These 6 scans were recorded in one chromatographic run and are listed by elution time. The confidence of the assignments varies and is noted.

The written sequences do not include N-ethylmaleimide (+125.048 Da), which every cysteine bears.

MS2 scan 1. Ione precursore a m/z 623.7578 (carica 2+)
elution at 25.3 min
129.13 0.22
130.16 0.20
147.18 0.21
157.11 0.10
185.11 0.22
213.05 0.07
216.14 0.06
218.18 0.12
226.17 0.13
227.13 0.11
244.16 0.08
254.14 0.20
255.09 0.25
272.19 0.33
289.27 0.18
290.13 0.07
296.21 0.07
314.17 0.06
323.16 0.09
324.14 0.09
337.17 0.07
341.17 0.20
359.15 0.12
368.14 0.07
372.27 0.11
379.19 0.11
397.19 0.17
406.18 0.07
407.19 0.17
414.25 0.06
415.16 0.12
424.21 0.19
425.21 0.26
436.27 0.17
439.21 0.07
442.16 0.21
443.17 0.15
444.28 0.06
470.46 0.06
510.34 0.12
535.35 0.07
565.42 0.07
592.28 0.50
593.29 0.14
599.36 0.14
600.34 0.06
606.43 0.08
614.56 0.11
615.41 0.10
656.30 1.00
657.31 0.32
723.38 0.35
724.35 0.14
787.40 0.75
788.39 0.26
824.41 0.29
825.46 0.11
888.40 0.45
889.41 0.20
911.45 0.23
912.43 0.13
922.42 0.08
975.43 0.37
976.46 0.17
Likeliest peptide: (ac)-DNSTMGYM(ox)AAK (65%) / none of these (35%)
Observed mass: 1245.501 Da
Peaks accounted for:
| m/z | ion |
|---|---|
| 129.13 | y1-H2O |
| 147.18 | y1 |
| 218.18 | y2 |
| 244.16 | a2 |
| 254.14 | b2-H2O |
| 255.09 | b2-NH3 |
| 272.19 | b2 |
| 289.27 | y3 |
| 341.17 | b3-H2O |
| 359.15 | b3 |
| 436.27 | y4 |
| 442.16 | b4-H2O |
| 599.36 | y5 |
| 600.34 | y5 13C |
| 656.30 | y6 |
| 657.31 | y6 13C |
| 787.40 | y7 |
| 788.39 | y7 13C |
| 888.40 | y8 |
| 889.41 | y8 13C |
| 975.43 | y9 |
| 976.46 | y9 13C |

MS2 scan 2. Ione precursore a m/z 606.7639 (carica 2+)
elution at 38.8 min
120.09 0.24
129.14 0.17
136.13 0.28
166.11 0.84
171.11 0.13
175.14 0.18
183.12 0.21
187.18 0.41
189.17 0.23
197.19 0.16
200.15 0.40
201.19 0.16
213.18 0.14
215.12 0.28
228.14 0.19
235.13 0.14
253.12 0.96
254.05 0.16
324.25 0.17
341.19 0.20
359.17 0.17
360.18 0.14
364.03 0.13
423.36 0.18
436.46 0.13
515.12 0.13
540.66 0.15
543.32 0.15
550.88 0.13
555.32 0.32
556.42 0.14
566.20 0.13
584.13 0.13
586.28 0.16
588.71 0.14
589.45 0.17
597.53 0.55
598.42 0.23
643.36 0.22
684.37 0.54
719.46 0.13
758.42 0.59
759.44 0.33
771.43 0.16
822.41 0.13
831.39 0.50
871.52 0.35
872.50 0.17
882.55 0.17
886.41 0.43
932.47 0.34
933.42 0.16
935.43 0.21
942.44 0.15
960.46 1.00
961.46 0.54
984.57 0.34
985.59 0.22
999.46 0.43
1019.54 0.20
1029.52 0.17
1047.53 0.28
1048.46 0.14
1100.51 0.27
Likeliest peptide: (ac)-QRIDEFESM(ox) (80%) / none of these (20%)
Observed mass: 1211.513 Da
Peaks accounted for:
| m/z | ion |
|---|---|
| 120.09 | F immonium |
| 166.11 | y1 |
| 171.11 | b1 |
| 235.13 | y2-H2O |
| 253.12 | y2 |
| 423.36 | b3-NH3 |
| 555.32 | b4 |
| 556.42 | b4 13C |
| 597.53 | prec-H2O(2+) |
| 684.37 | b5 |
| 831.39 | b6 |
| 886.41 | y7 |
| 942.44 | b7-H2O |
| 960.46 | b7 |
| 961.46 | b7 13C |
| 1019.54 | a8 |
| 1029.52 | b8-H2O |
| 1047.53 | b8 |
| 1048.46 | b8 13C |

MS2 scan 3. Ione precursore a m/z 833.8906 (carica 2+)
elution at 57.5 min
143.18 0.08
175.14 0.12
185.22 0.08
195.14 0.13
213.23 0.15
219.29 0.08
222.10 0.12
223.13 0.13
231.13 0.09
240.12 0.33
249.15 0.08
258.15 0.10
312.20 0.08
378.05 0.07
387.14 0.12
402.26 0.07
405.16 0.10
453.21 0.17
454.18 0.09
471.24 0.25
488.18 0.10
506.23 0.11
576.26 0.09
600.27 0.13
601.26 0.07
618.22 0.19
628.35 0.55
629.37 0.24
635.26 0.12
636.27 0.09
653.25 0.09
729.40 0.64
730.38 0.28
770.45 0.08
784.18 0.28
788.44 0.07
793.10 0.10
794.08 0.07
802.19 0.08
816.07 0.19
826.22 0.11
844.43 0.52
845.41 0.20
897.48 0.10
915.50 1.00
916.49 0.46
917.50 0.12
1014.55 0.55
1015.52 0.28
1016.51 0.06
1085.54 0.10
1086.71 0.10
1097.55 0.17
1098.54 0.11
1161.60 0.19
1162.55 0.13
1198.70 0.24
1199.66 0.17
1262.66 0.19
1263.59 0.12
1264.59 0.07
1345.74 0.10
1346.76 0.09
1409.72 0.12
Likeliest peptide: (ac)-QSFTM(ox)VADTPENLR (85%) / none of these (15%)
Calculated mass: 1665.7668 Da
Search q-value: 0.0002
Observed mass: 1665.767 Da
Peaks accounted for:
| m/z | ion |
|---|---|
| 143.18 | a1 |
| 175.14 | y1 |
| 240.12 | b2-H2O |
| 258.15 | b2 |
| 387.14 | b3-H2O |
| 402.26 | y3 |
| 405.16 | b3 |
| 488.18 | b4-H2O |
| 506.23 | b4 |
| 628.35 | y5 |
| 629.37 | y5 13C |
| 635.26 | b5-H2O |
| 653.25 | b5 |
| 729.40 | y6 |
| 730.38 | y6 13C |
| 844.43 | y7 |
| 845.41 | y7 13C |
| 897.48 | y8-H2O |
| 915.50 | y8 |
| 916.49 | y8 13C |
| 1014.55 | y9 |
| 1015.52 | y9 13C |
| 1161.60 | y10 |
| 1162.55 | y10 13C |
| 1262.66 | y11 |
| 1263.59 | y11 13C |
| 1409.72 | y12 |

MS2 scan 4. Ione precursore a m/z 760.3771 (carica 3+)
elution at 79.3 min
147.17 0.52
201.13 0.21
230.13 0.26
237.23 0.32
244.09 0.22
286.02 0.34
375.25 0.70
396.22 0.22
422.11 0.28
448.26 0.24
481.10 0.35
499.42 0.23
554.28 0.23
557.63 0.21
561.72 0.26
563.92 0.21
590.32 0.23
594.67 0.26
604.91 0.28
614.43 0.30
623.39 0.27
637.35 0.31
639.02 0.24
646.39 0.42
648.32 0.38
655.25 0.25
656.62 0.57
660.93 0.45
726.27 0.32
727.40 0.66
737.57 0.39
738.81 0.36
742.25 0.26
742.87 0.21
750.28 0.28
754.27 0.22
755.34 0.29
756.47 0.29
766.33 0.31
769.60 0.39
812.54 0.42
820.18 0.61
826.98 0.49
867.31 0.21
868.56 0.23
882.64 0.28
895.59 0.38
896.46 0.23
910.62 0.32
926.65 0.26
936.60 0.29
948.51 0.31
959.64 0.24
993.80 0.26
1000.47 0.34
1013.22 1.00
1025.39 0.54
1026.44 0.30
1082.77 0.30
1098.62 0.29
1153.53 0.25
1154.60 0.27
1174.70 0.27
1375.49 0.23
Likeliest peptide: (ac)-KKVEEVLEEEEEEYVVEK (50%) / K(ac)KVEEVLEEEEEEYVVEK (20%) / KK(ac)VEEVLEEEEEEYVVEK (10%) / none of these (20%)
Positional isomers that this scan does not fully resolve.
Observed mass: 2278.109 Da
Peaks accounted for for the first candidate:
| m/z | ion |
|---|---|
| 147.17 | y1 |
| 375.25 | y3 |
| 448.26 | y7(2+) |
| 499.42 | b8(2+) or a4 |
| 563.92 | b9(2+) |
| 637.35 | y5 |
| 656.62 | b5 |
| 755.34 | b6 |
| 766.33 | y6 |
| 812.54 | y13(2+) |
| 868.56 | b7 |
| 895.59 | y7 |
| 896.46 | y7 13C |
| 993.80 | b16-H2O(2+) |
| 1153.53 | y9 |

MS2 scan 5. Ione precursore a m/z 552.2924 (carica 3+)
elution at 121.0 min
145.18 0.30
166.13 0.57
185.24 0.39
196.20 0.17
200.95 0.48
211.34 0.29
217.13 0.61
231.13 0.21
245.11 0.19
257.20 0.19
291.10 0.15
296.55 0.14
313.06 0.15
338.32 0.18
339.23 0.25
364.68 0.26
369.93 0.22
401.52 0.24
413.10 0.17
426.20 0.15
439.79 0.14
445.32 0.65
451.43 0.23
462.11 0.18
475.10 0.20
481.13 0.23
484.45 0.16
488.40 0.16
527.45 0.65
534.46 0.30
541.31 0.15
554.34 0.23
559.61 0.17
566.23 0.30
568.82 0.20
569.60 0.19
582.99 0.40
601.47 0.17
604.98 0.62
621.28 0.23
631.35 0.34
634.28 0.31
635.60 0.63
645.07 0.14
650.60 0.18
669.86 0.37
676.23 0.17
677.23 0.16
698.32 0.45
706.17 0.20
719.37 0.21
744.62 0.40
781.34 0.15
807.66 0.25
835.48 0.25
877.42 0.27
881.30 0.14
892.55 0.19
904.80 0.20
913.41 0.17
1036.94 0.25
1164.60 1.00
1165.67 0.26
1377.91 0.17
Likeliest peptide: unassigned
Observed mass: 1653.855 Da

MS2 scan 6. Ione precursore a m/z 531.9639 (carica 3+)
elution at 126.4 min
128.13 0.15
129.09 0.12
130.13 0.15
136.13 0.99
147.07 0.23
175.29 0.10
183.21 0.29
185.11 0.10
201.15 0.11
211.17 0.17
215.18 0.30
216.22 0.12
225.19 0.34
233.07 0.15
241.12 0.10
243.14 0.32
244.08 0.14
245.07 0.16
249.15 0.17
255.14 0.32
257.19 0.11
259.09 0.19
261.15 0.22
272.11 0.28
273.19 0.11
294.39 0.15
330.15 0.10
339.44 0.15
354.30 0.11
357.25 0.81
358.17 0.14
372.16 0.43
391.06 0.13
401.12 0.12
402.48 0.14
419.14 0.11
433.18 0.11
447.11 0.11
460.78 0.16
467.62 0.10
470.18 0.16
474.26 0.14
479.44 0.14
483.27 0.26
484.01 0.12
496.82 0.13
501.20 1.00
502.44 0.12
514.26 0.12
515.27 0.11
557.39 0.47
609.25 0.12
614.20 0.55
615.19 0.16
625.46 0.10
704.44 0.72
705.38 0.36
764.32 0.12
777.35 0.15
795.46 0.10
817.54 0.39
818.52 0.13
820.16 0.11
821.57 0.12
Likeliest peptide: (ac)-SLEEIYLFSLPIK (90%)
Calculated mass: 1592.8702 Da
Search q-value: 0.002
Observed mass: 1592.870 Da
Peaks accounted for:
| m/z | ion |
|---|---|
| 130.13 | b1 or y1-NH3 |
| 136.13 | Y immonium |
| 147.07 | y1 |
| 215.18 | a2 |
| 243.14 | b2 |
| 357.25 | y3 |
| 358.17 | y3 13C |
| 372.16 | b3 |
| 470.18 | y4 |
| 501.20 | b4 |
| 557.39 | y5 |
| 614.20 | b5 |
| 615.19 | b5 13C |
| 704.44 | y6 |
| 705.38 | y6 13C |
| 777.35 | b6 |
| 817.54 | y7 |
| 818.52 | y7 13C |

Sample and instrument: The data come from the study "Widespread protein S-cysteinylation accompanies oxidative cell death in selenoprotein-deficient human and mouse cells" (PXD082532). Species listed for the study: Homo sapiens and Mus musculus. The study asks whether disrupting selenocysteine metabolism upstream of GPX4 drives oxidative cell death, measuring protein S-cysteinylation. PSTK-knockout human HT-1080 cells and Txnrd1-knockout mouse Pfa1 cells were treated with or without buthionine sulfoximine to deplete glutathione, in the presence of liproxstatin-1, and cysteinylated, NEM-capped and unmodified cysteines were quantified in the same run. The proteins had been digested by trypsin. Precursors were fragmented using HCD; instrument: Orbitrap Fusion Lumos. Fragments were measured at unit resolution, so match them within 0.5 m/z.